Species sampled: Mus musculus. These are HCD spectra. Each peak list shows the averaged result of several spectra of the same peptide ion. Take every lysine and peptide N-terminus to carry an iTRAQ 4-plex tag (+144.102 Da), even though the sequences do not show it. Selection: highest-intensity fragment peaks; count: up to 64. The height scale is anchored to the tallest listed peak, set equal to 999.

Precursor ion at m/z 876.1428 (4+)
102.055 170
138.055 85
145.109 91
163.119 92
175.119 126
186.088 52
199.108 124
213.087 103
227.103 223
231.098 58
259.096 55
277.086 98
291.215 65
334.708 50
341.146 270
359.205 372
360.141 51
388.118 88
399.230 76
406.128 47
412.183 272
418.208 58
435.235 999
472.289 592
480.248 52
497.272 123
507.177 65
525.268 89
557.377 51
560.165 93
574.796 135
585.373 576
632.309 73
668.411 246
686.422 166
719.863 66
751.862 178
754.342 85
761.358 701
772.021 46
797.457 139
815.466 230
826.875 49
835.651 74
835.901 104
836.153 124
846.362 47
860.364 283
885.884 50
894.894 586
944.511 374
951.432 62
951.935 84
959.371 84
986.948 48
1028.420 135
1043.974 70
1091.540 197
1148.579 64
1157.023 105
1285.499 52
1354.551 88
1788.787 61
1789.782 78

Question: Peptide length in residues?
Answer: 27 residues long.

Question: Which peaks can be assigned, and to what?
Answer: 435.235 -> y(3), 761.358 -> y(6), 472.289 -> b(3), 894.894 -> y(14)-H3PO4++, 585.373 -> b(4), 944.511 -> b(7), 359.205 -> b(2), 412.183 -> int(PENA), 341.146 -> int(PEN), 668.411 -> b(5)-H2O, 815.466 -> b(6), 227.103 -> int(PE), 1091.540 -> b(8), 102.055 -> Imm-E, 686.422 -> b(5), 797.457 -> b(6)-H2O, 574.796 -> y(8)++, 175.119 -> y(1), 199.108 -> int(PE-CO), 1157.023 -> y(19)-H3PO4++, 213.087 -> int(DP), 277.086 -> int(EM(+15.99)), 145.109 -> cleaved tag, 525.268 -> int(PENAL), 388.118 -> int(EEM(+15.99)-H2O), 754.342 -> y(11)++, 951.935 -> y(15)-H3PO4++ 13C, 1789.782 -> y(14)-H3PO4 13C, 632.309 -> y(9)++, 1043.974 -> y(17)-H3PO4++, 507.177 -> int(TEEM(+15.99)), 1148.579 -> y(8), 951.432 -> y(15)-H3PO4++, 1788.787 -> y(14)-H3PO4, 231.098 -> int(TE), 418.208 -> y(3)-NH3, 259.096 -> int(EE), 186.088 -> int(NA), 557.377 -> a(4), 360.141 -> int(TEE), 986.948 -> y(16)-H3PO4++, 846.362 -> y(13)-H3PO4++, 406.128 -> int(EEM(+15.99))

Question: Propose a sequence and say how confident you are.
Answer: {"VDIITEEM(+15.99)PENALPS(+79.97)DEDDKDPNDPYR": "very strong, 99%"}

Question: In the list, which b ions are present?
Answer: b2, b3, b4, b5, b6, b7 and b8.